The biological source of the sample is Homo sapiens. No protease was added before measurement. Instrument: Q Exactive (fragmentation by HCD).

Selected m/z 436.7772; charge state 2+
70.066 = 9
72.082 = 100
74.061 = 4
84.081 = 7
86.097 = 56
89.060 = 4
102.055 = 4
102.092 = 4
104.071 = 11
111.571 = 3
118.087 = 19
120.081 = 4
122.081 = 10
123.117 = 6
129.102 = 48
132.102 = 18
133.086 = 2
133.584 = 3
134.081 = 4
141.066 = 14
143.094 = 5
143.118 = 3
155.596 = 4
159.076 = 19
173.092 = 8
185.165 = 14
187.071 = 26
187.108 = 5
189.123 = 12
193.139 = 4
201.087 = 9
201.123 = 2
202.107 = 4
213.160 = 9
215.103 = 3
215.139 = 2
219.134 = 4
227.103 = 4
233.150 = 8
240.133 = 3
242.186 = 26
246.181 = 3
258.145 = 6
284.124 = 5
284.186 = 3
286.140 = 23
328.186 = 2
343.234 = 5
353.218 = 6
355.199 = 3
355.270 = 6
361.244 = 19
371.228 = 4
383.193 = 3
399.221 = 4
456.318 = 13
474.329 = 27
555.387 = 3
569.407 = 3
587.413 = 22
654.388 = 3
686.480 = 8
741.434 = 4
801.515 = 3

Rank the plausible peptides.
ADVILKTL
Reliability: 99%

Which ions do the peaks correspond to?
[(132.102, "y1+ +L"), (233.150, "y2+ +T"), (361.244, "y3+ +K"), (474.329, "y4+ +L"), (587.413, "y5+ +I"), (686.480, "y6+ +V"), (801.515, "y7+ +D"), (187.071, "b2+ +AD"), (286.140, "b3+ +V"), (399.221, "b4+ +I"), (371.228, "b7++ +LKT"), (215.139, "y2-H2O+"), (343.234, "y3-H2O+"), (456.318, "y4-H2O+"), (569.407, "y5-H2O+"), (159.076, "a2+"), (258.145, "a3+"), (185.165, "int VI-CO"), (187.108, "int DV-CO"), (213.160, "int VI"), (215.103, "int DV"), (242.186, "int LK"), (328.186, "int DVI"), (355.270, "int ILK"), (72.082, "immonium V"), (74.061, "immonium T"), (84.081, "immonium K-NH3"), (86.097, "immonium L/I")]

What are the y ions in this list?
y1, y2, y3, y4, y5, y6 and y7.

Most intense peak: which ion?
At m/z 72.082: immonium V, corresponding to the immonium ion of valine.

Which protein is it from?
Protein CIP2A (CIP2A, Q8TCG1), residues 476 to 483.